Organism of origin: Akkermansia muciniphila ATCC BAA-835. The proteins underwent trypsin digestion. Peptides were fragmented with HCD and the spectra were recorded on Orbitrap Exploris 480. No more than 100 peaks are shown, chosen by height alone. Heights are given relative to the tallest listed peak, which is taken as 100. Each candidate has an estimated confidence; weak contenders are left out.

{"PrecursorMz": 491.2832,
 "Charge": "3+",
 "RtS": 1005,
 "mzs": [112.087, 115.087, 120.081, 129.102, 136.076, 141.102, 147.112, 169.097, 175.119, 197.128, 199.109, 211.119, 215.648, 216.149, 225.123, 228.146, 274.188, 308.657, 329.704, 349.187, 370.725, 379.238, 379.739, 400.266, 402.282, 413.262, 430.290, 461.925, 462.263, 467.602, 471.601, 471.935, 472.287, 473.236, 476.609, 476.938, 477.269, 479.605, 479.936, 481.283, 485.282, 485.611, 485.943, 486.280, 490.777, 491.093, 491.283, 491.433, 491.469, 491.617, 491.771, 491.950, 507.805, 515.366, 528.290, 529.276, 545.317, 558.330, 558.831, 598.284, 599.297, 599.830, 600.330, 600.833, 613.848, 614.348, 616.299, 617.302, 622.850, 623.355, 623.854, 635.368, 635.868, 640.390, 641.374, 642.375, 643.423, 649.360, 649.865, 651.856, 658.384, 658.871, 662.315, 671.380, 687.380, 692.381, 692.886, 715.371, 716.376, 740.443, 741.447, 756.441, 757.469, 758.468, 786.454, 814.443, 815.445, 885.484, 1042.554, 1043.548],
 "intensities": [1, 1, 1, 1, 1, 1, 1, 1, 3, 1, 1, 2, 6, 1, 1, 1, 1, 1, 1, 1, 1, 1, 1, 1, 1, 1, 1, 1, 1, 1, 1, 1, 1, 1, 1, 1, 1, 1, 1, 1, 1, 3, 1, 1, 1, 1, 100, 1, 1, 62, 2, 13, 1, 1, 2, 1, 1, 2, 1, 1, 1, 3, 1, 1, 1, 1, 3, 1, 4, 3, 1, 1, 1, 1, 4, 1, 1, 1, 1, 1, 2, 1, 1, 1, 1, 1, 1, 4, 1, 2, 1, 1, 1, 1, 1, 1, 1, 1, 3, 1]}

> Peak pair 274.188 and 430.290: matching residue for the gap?
Observed 156.102, residue mass 156.101, matched to arginine (R).

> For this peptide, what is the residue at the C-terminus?
It is arginine (R).

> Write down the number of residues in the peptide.
Peptide length = 13 residues.

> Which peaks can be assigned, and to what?
y1 +R = 175.12, y2 +V = 274.19, y3 +R = 430.29, y3²⁺ = 215.65, y4 +D = 545.32, y5²⁺ +L = 329.70, y6 +V = 757.47, y6²⁺ = 379.24, y8²⁺ +SV = 472.29, y9²⁺ +A = 507.81, y10²⁺ +T = 558.33, y11²⁺ +E = 622.85, y12³⁺ +R = 467.60, b2 +AR = 228.15, b5 +ETA = 529.28, b6 +S = 616.30, b6²⁺ = 308.66, b7 +V = 715.37, b8 +V = 814.44, b10 +LD = 1042.55, b11²⁺ +R = 599.83, b12²⁺ +V = 649.36, y3-NH3 = 413.26, y4-NH3 = 528.29, y5-H2O = 640.39, y5-NH3 = 641.37, y6-NH3 = 740.44, y6-NH3²⁺ = 370.73, y11-H2O²⁺ = 613.85, y12-NH3²⁺ = 692.38, b2-NH3 = 211.12, b7-H2O²⁺ = 349.19, a7 = 687.38, precursor-H2O³⁺ = 485.28, precursor-NH3³⁺ = 485.61, precursor³⁺ = 491.28, R-NH3 immonium = 112.09, y3²⁺ iso1 = 216.15, y6²⁺ iso1 = 379.74, precursor-NH3³⁺ iso1 = 485.94, precursor-NH3³⁺ iso2 = 486.28, precursor³⁺ iso1 = 491.62, precursor³⁺ iso2 = 491.95, y10²⁺ iso1 = 558.83, b11²⁺ iso1 = 600.33, b11²⁺ iso2 = 600.83, y11-H2O²⁺ iso1 = 614.35, b6 iso1 = 617.30, y11²⁺ iso1 = 623.36, y11²⁺ iso2 = 623.85, y5-NH3 iso1 = 642.38, b12²⁺ iso1 = 649.87, y12-NH3²⁺ iso1 = 692.89, b7 iso1 = 716.38, y6-NH3 iso1 = 741.45, y6 iso1 = 758.47, b8 iso1 = 815.45

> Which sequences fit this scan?
ARETASVVLDRVR
Estimated confidence: 99%
Lower-ranked matches: -